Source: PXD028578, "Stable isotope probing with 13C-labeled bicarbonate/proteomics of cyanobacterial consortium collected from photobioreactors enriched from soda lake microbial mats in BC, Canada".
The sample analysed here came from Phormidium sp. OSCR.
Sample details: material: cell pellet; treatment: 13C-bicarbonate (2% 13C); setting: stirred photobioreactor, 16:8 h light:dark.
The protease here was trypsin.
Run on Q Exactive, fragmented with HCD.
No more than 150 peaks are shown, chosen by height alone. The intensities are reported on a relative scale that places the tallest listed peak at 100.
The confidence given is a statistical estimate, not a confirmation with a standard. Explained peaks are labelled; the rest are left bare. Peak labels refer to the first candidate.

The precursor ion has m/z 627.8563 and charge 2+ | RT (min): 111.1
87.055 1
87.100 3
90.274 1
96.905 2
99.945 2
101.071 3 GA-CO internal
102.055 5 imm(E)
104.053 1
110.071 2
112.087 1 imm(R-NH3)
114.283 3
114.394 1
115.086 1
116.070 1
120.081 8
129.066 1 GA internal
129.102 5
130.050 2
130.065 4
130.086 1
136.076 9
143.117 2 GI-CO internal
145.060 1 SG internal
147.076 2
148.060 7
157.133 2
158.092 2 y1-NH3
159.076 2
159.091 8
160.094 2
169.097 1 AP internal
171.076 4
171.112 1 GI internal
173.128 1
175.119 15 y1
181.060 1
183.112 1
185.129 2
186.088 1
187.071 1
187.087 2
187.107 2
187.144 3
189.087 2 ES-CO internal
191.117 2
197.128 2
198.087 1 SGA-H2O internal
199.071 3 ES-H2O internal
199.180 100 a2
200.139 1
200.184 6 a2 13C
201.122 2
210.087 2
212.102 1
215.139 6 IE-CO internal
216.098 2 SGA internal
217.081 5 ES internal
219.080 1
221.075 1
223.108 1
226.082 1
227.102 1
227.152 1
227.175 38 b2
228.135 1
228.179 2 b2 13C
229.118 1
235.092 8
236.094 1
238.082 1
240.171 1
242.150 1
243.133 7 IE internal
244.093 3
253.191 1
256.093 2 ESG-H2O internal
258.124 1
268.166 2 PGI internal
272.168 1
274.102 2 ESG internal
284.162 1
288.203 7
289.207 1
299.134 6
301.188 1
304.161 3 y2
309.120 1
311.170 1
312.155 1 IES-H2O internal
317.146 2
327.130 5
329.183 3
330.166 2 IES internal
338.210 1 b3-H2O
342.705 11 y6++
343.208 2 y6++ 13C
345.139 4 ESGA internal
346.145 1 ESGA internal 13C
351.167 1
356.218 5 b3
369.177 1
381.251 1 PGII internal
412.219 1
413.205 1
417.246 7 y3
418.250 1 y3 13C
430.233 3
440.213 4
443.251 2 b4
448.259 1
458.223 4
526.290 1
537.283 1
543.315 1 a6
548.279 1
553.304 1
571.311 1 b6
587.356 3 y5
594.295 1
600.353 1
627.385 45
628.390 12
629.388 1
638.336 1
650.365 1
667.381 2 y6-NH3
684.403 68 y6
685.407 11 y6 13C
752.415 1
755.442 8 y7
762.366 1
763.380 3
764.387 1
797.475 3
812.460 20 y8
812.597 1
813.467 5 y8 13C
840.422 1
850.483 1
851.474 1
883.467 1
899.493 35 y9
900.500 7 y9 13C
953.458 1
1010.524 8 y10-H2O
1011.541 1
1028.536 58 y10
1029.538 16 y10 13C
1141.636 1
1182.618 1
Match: LIESGAPGIIER
Match confidence: 0.99
Chemical formula: C55H95N15O18; Calculated monoisotopic mass: 1253.6980 Da; Error: +0.1 ppm; Matched intensity: 67%; Bonds covered: 9 of 11; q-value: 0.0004